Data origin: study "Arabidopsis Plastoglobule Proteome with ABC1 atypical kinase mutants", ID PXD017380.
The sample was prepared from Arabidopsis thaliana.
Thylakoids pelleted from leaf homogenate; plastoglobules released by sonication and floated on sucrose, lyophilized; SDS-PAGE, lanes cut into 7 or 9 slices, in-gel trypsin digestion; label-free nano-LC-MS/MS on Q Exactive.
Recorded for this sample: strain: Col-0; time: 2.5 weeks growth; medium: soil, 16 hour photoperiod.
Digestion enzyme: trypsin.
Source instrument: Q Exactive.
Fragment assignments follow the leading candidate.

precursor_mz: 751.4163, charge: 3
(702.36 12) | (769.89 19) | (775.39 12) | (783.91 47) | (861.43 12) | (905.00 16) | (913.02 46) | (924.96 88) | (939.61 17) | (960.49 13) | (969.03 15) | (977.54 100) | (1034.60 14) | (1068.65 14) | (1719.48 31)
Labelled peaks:
- 939.61: y(8)
- 1068.65: y(9)
- 913.02: y(16)^2
- 977.54: y(17)^2
- 969.03: y(17)-NH3^2
Top candidate: ANIEQEGNTVKEPIQNIKVK (0.60)